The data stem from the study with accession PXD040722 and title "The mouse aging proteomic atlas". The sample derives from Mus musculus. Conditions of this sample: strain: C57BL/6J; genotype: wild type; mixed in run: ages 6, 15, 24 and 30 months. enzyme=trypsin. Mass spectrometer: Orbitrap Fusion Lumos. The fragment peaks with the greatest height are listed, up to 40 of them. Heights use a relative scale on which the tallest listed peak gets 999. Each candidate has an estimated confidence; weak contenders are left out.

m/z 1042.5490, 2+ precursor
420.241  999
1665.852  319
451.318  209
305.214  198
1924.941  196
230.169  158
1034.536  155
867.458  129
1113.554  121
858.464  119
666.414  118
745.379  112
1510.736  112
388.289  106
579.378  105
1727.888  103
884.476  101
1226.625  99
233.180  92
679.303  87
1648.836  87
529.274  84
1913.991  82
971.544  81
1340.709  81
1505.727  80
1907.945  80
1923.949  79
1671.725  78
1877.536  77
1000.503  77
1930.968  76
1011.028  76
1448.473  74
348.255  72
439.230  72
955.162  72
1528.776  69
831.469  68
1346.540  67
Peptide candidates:
  (+304.21)-DPNNLLNDW(+31.99)SQK(+304.21) 90%
Mods: a TMTpro tag on the N-terminus, dioxidation on W9 and a TMTpro tag on K12
Calculated mass: 2083.0831 Da
Error: +0.2 ppm
Share of listed intensity explained: 49%
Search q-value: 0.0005
Protein: 26S proteasome non-ATPase regulatory subunit 12 (Psmd12, Q9D8W5)
Species: Mus musculus
Identified fragments:
b1 420.241
y1 451.318
cleaved tag 305.214
y4-NH3 867.458
y6 1113.554
b5 858.464
y3 666.414
b4 745.379
y2 579.378
y4 884.476
y7 1226.625
b6 971.544
b10 1505.727
int. PNNL 439.230